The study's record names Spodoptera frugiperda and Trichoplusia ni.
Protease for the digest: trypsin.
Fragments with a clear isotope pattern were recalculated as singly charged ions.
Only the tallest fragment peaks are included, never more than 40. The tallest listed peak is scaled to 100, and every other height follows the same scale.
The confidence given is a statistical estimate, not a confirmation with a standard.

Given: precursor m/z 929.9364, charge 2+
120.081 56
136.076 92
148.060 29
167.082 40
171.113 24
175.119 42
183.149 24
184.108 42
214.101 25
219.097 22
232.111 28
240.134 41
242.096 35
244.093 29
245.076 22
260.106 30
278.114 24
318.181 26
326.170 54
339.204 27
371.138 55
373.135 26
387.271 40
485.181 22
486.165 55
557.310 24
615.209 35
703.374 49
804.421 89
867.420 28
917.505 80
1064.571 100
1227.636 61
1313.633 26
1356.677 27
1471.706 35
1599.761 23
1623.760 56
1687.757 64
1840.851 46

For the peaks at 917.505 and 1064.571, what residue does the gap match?
The gap amounts to 147.066; the matching residue is phenylalanine (F) at residue mass 147.068.

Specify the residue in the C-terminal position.
Arginine, i.e. R.

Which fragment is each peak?
120.081 F immonium; 136.076 Y immonium; 175.119 y1; 232.111 a2; 242.096 b2-18; 244.093 internal QD; 245.076 internal DE; 260.106 b2; 371.138 b3-17; 373.135 internal QDE; 387.271 y3; 485.181 b4-18; 486.165 b4-17; 615.209 b5-17; 703.374 y6; 804.421 y7; 917.505 y8; 1064.571 y9; 1227.636 y10; 1356.677 y11; 1471.706 y12; 1599.761 y13

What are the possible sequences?
QMQDEYFLTSNDVIR (prob. 99%)

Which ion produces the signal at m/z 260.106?
The ion at m/z 260.106 is b2, corresponding to the first 2 residues (QM), charge 1+.